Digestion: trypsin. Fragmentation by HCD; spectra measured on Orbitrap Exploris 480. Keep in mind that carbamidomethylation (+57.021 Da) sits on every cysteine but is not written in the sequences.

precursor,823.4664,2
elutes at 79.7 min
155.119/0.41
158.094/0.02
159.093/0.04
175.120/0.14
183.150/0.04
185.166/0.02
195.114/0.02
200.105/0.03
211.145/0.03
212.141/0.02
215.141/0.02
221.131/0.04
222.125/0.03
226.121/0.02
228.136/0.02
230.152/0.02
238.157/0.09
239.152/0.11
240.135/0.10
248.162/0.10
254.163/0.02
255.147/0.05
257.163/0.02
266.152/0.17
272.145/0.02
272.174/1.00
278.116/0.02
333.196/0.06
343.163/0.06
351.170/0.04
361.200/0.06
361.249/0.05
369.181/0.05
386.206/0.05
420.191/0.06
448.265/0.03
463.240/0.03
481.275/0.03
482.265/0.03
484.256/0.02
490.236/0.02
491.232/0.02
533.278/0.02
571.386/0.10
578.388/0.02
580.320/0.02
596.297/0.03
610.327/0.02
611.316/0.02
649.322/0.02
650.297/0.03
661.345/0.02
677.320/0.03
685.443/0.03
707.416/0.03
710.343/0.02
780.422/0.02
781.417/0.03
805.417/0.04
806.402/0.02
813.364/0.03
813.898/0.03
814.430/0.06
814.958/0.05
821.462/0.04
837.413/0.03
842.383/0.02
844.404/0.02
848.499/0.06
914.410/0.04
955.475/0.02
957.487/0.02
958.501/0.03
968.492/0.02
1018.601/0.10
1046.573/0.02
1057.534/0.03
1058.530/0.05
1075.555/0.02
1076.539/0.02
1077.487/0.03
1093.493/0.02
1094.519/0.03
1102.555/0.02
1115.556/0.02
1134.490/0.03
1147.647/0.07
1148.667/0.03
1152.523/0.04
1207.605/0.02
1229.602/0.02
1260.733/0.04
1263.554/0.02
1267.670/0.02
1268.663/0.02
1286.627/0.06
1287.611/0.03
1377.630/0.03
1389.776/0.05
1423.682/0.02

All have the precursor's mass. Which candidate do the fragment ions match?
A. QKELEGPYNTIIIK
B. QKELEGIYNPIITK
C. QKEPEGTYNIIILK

Option B. How many b and y ions does each candidate match? 6 for A, 11 for B and 4 for C.

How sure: 0.99
Peak annotations:
248.162,y2
361.249,y3
571.386,y5
848.499,y7
1018.601,y9
1147.647,y10
1260.733,y11
1389.776,y12
257.163,b2
386.206,b3
1075.555,b9
230.152,y2-H2O
239.152,b2-H2O
240.135,b2-NH3
369.181,b3-NH3
482.265,b4-NH3
610.327,b5-H2O
781.417,b7-NH3
1057.534,b9-H2O
1058.530,b9-NH3
1267.670,b11-H2O
1268.663,b11-NH3
814.958,precursor-NH3^2